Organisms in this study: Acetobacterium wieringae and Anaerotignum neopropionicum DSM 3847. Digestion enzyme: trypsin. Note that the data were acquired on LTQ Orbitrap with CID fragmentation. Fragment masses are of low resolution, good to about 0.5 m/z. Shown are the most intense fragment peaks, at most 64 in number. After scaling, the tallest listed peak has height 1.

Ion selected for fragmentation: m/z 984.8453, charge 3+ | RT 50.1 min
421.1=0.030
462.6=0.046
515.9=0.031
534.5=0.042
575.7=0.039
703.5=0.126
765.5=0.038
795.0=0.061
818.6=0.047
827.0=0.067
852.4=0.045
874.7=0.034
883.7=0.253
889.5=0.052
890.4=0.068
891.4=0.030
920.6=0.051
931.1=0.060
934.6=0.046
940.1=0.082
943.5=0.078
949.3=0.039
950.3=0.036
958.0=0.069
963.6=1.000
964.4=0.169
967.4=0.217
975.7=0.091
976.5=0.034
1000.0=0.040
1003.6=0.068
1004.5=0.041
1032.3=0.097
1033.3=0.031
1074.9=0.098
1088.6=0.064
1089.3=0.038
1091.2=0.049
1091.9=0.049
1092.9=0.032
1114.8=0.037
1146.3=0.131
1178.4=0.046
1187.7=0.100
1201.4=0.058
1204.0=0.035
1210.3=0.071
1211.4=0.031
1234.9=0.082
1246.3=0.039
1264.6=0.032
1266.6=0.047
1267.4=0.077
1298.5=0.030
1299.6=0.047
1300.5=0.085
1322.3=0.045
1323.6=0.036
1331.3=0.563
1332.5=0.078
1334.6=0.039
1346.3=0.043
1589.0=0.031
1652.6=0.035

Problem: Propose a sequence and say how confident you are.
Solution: YKELQDIIAILGM[Oxidation]DELSDADKITVSR
Chance of being right: 99%

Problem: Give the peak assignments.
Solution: y6 703.5, y8 +AD 889.5, y15 2+ 827.0, y16 2+ +L 883.7, y17 2+ +I 940.1, y18 2+ +A 975.7, y19 2+ +I 1032.3, y20 2+ +I 1088.6, y21 2+ +D 1146.3, y22 2+ +Q 1210.3, y23 2+ +L 1266.6, y24 2+ +E 1331.3, b3 +YKE 421.1, b7 890.4, b8 +I 1003.6, b10 +AI 1187.7, b22 2+ 1246.3, b24 2+ +TV 1346.3, b7 isotope 891.4

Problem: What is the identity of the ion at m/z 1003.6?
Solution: The peak at m/z 1003.6 is b8: the first 8 residues (YKELQDII), charge 1+.

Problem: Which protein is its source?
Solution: ATP synthase subunit beta (atpD_2, A0A1F2PFQ4, Acetobacterium wieringae), residues 372 to 397.

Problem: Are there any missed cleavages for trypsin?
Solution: The chain stayed uncut after K2 and K21, which makes 2.

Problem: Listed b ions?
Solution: b3, b7, b8, b10, b22 and b24.